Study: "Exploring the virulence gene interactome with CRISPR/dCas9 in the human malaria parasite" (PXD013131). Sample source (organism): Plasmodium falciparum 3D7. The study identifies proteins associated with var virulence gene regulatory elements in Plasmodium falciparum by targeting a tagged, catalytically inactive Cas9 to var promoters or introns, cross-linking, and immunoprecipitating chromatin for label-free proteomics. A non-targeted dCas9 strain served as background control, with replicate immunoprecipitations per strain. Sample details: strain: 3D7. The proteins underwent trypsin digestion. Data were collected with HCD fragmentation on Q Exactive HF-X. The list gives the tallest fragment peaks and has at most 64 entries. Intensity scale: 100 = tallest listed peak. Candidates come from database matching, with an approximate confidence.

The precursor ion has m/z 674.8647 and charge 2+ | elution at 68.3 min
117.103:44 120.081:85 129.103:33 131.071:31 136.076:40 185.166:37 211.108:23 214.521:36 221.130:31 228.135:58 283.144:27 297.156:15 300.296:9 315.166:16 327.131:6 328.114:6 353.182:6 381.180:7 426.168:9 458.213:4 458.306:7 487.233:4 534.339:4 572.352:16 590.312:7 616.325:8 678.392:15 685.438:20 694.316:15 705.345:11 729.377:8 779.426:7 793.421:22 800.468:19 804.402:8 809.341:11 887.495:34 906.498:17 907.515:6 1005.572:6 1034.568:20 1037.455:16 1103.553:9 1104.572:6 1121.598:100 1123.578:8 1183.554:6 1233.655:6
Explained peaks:
* 458.306 = y4
* 572.352 = y5
* 685.438 = y6
* 800.468 = y7
* 887.495 = y8
* 1034.568 = y9
* 1121.598 = y10
* 228.135 = b2
* 315.166 = b3
* 1104.572 = y10-NH3
* 616.325 = y11-H2O²⁺
* 211.108 = b2-NH3
* 297.156 = b3-H2O
* 120.081 = Imm-F
Best candidate: VQSFSDINGLLR
How sure: very strong
Elemental formula: C59H97N17O19; Theoretical neutral mass: 1347.7147 Da; Explained intensity: 46%; Bonds covered: 7 of 11; Source protein: Importin-7, putative (PF3D7_0706000, C0H4L1); Position in protein: 520-531; Organism: Plasmodium falciparum; Precursor neutral mass: 1347.715 Da
Probably mixed in: QDTVIDGSFIVR (2+), giving y4 534.339, y6 678.392, y7 793.421, y9 1005.572